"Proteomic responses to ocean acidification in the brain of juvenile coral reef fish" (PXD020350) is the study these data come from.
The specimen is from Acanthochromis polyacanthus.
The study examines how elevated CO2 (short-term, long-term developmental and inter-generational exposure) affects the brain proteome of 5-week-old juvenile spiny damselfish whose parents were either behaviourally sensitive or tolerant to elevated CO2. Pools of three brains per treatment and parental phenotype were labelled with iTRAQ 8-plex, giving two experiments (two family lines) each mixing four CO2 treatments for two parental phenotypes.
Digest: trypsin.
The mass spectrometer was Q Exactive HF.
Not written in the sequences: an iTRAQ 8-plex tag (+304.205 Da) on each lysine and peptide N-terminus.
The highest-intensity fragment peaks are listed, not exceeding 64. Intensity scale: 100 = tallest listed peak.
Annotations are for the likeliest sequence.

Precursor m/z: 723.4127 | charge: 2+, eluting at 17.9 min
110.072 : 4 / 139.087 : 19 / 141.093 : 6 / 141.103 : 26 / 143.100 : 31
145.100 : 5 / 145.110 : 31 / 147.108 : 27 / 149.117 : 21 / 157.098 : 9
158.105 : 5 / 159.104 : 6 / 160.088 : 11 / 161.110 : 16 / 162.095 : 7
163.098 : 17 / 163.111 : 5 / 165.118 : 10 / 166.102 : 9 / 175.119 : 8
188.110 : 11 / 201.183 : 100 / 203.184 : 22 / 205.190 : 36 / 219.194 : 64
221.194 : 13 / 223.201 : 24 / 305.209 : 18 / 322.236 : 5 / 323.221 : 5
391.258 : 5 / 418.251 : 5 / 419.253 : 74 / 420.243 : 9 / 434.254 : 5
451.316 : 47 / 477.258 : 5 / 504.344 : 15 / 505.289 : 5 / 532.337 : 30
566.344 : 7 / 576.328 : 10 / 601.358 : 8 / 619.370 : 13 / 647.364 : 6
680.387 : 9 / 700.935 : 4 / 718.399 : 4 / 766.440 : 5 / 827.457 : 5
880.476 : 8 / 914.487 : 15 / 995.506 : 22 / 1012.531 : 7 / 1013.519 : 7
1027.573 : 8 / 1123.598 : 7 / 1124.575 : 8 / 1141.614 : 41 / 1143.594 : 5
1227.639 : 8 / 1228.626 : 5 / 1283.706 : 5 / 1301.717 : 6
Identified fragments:
451.316 y1 +K
566.344 y2 +D
680.387 y3 +N
827.457 y4 +F
914.487 y5 +S
1027.573 y6 +I
419.253 b1 +N
532.337 b2 +I
619.370 b3 +S
766.440 b4 +F
880.476 b5 +N
995.506 b6 +D
505.289 y6-H2O(2+)
601.358 b3-H2O
391.258 a1
504.344 a2
305.209 whole tag
ID: NISFNDK (very high, 99%)
Modifications: only the fixed ones | Chemical formula: C50[13C]14H104N16[15N]2O19 | Precursor error: -1.9 ppm | Share of listed intensity explained: 30% | Bond coverage: 6 of 6